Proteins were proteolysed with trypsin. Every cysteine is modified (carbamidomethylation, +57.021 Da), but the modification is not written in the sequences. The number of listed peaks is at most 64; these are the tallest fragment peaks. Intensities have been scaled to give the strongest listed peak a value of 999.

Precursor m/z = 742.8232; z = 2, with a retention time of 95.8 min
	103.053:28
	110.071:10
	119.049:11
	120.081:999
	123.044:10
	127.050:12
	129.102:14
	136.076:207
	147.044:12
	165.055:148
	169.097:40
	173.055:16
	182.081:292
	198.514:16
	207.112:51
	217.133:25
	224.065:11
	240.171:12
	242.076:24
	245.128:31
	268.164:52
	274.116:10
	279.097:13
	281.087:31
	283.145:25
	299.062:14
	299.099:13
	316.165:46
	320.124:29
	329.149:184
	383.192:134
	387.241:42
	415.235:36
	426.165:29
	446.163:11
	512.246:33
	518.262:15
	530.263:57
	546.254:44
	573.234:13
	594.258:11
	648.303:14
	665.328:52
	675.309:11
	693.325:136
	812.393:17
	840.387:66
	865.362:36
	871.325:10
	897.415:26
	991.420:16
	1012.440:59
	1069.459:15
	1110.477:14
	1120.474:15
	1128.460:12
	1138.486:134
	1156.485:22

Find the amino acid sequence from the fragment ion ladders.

The precursor appears at m/z 742.8232 with charge 2+; its neutral mass is 1483.632 Da.

For the b series, read from the N-terminus and start from a proton (1.007):
b2 245.128: +244.121 = a gap, perhaps F + P, or L/I + M
b3 316.165: +71.037 = A
b4 415.235: +99.070 = V
b5 530.263: +115.028 = D
b6 693.325: +163.062 = Y
b7 840.387: +147.062 = F
b8 897.415: +57.028 = G
b9 1012.440: +115.025 = D
b10 1069.459: +57.019 = G
b11 1156.485: +87.026 = S
From the final b ion to the whole peptide (MH+ minus water): 310.14 = a gap, perhaps F + Y

Putting the steps together: <gap 244.121>AVDYFGDGS<gap 310.14>. This is not a full sequence.

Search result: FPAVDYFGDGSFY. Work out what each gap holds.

Gap 244.121 -> FP (244.121)
Gap 310.14 -> FY (310.132)
Whole peptide: calculated 1483.630 Da, measured 1483.632.

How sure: very strong
Identified fragments:
y_1: 182.081
y_2: 329.149
b_2: 245.128
b_3: 316.165
b_4: 415.235
b_5: 530.263
b_6: 693.325
b_7: 840.387
b_8: 897.415
b_9: 1012.440
b_10: 1069.459
b_11: 1156.485
b_5-H2O: 512.246
b_6-H2O: 675.309
b_11-H2O: 1138.486
a_2: 217.133
a_4: 387.241
a_6: 665.328
a_7: 812.393
internal-PA: 169.097
internal-GD: 173.055
internal-PAV: 268.164
internal-DY: 279.097
internal-FGD: 320.124
internal-PAVD: 383.192
internal-DYF: 426.165
internal-PAVDY: 546.254
imm. F: 120.081
imm. Y: 136.076